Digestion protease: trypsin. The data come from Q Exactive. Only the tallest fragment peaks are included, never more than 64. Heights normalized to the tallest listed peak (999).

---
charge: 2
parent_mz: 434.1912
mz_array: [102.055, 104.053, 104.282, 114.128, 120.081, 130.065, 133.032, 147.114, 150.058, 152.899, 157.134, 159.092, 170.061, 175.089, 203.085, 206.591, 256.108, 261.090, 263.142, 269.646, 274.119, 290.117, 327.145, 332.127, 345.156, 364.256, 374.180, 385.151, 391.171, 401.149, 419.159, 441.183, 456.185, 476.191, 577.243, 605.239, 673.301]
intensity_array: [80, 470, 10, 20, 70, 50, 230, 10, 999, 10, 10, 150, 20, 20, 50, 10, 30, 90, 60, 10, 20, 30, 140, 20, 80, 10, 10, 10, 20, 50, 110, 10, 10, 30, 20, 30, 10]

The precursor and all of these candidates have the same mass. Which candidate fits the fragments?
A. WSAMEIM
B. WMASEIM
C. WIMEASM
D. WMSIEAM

A = WSAMEIM.

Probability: 95%
Fragment annotation: imm E 102.055, imm M 104.053, y(1) 150.058, imm W 159.092, internal AM-CO 175.089, internal AM 203.085, b(2)-H2O 256.108, internal ME 261.090, y(2) 263.142, b(2) 274.119, internal SAM 290.117, b(3)-H2O 327.145, internal AME 332.127, b(3) 345.156, internal SAME 419.159, b(4) 476.191, a(5) 577.243, b(5) 605.239